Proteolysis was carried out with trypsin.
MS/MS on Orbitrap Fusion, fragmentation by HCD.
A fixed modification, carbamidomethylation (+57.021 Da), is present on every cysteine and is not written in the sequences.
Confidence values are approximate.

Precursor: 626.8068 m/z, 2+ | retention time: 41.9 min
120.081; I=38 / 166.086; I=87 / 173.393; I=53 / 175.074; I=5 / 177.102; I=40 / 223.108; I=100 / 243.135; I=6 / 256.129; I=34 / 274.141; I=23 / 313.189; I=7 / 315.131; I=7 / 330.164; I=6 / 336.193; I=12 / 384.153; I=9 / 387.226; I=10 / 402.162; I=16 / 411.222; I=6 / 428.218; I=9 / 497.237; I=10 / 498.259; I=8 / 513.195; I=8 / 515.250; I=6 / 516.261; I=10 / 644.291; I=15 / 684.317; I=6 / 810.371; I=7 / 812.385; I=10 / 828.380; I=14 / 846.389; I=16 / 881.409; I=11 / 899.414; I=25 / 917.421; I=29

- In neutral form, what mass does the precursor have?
  Subtract 1.00728 from the m/z and multiply the result by 2: 1251.599 Da.

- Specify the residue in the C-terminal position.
  Residue: phenylalanine (F).

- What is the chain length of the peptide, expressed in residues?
  13 amino acid residues.

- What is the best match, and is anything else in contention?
  * SSVLESDAGALGF (prob. 0.99)

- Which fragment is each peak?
  223.108 (y2), 166.086 (y1), 120.081 (Imm-F), 256.129 (b3-H2O), 917.421 (b10), 899.414 (b10-H2O), 274.141 (b3), 846.389 (b9), 828.380 (b9-H2O), 336.193 (y3), 387.226 (b4), 516.261 (b5), 498.259 (b5-H2O), 315.131 (DAGA internal), 313.189 (AGAL internal), 243.135 (LE internal), 330.164 (LES internal), 175.074 (b2)

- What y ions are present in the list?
  y1, y2 and y3.